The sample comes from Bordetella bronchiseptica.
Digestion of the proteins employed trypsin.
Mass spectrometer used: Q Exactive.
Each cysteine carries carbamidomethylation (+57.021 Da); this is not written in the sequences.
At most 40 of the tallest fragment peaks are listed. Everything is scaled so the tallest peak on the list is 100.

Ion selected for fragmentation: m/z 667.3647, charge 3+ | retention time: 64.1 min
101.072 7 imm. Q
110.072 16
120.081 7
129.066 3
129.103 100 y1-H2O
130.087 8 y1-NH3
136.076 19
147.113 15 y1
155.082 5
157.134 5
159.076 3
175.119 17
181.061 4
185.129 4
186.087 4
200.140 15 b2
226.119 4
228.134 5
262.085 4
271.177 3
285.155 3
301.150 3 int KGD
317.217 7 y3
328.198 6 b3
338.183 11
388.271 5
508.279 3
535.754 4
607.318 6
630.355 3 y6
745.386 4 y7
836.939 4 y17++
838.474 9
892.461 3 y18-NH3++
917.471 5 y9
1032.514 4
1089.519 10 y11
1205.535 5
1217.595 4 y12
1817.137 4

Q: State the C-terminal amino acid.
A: Lysine (K).

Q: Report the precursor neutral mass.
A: 1999.072 Da [(m/z − 1.00728) × 3].

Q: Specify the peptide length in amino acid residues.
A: Its length is 20 residues.

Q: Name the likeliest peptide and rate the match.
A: AKQAITGLKGDTADQNAGIK
P(correct): 99%

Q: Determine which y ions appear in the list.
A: y1, y3, y6, y7, y9, y11, y12 and y17.

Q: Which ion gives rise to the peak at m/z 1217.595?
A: The identity of the m/z 1217.595 peak is y12: the last 12 residues (KGDTADQNAGIK), charge 1+.